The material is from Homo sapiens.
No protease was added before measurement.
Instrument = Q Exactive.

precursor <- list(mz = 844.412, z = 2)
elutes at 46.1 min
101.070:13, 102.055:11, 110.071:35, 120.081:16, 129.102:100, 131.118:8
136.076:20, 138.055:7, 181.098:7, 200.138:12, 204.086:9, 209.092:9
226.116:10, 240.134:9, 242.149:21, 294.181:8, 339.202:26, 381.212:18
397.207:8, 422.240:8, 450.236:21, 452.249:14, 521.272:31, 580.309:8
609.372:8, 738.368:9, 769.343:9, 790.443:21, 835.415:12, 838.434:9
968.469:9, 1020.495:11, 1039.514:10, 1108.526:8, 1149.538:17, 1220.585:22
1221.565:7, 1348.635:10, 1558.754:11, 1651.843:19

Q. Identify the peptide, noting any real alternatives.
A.
- EPLQAEDDPLQAKAY, 0.99

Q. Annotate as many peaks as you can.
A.
mz,ion
381.21,y3+ +KAY
452.25,y4+ +A
580.31,y5+ +Q
790.44,y7+ +PL
1020.50,y9+ +DD
1149.54,y10+ +E
1220.59,y11+ +A
1348.64,y12+ +Q
209.09,b2-H2O+
450.24,b4-H2O+
521.27,b5-H2O+
102.06,a1+
339.20,int. PLQ
609.37,int. PLQAKA
101.07,imm Q
136.08,imm Y